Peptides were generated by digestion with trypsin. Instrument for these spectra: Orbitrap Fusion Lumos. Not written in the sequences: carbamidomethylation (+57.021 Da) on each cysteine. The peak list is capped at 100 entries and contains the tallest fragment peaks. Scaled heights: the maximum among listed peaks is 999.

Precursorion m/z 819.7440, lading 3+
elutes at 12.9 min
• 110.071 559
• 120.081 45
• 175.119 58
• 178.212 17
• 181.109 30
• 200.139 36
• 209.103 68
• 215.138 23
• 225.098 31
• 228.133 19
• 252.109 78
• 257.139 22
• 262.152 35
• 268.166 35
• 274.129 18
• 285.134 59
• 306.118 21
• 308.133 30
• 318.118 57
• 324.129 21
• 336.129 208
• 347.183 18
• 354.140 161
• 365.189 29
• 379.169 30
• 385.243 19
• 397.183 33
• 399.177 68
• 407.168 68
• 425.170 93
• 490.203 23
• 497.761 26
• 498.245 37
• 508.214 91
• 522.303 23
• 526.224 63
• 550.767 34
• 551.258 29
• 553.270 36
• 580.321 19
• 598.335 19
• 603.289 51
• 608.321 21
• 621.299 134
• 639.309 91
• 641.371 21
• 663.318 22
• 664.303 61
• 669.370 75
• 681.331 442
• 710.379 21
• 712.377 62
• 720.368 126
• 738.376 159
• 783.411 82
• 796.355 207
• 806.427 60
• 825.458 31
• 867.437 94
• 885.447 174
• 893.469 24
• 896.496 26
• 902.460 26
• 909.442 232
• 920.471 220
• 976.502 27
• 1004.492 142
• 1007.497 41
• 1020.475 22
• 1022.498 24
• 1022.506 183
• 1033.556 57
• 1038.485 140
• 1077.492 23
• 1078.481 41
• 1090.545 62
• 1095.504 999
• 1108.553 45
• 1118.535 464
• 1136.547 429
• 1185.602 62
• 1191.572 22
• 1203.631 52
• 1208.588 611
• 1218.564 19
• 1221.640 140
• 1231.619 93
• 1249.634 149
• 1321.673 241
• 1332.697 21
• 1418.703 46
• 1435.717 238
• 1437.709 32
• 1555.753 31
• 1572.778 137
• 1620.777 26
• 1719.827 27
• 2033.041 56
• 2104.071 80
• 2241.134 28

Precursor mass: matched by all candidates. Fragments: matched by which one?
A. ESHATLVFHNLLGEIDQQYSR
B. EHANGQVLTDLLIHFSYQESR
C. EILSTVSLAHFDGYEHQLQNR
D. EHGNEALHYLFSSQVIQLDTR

Final answer: A, ESHATLVFHNLLGEIDQQYSR.

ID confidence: secure
Fragment annotation:
| m/z | ion |
|---|---|
| 1095.504 | y9 |
| 1208.588 | y10 |
| 110.071 | imm H |
| 1118.535 | b10-H2O |
| 681.331 | y5 |
| 1136.547 | b10 |
| 1321.673 | y11 |
| 1435.717 | y12 |
| 909.442 | y7 |
| 336.129 | b3-H2O |
| 796.355 | y6 |
| 1022.506 | b9 |
| 885.447 | b8 |
| 354.140 | b3 |
| 738.376 | b7 |
| 1249.634 | b11 |
| 1004.492 | b9-H2O |
| 1221.640 | a11 |
| 1038.485 | y8 |
| 1572.778 | y13 |
| 621.299 | b6-H2O |
| 720.368 | b7-H2O |
| 867.437 | b8-H2O |
| 1231.619 | b11-H2O |
| 508.214 | b5-H2O |
| 639.309 | b6 |
| 2104.071 | y18 |
| 252.109 | int HN |
| 399.177 | int FHN |
| 407.168 | b4-H2O |
| 209.103 | int HA |
| 526.224 | b5 |
| 664.303 | y5-NH3 |
| 285.134 | int FH |
| 175.119 | y1 |
| 1418.703 | y12-NH3 |
| 120.081 | imm F |
| 1108.553 | a10 |
| 1078.481 | y9-NH3 |
| 498.245 | int VFHN |
| 200.139 | int NL-CO |
| 553.270 | y4 |
| 262.152 | y2 |
| 397.183 | int SHAT |
| 225.098 | int SH |
| 1555.753 | y13-NH3 |
| 181.109 | int HA-CO |
| 2241.134 | y19 |
| 1719.827 | y14 |
| 215.138 | int TL |
| 1077.492 | y9-H2O |
| 1020.475 | y8-H2O |
| 663.318 | y5-H2O |
| 1191.572 | y10-NH3 |
| 257.139 | int FH-CO |
| 710.379 | b13²⁺ |
| 385.243 | int ATLV |
| 228.133 | int NL |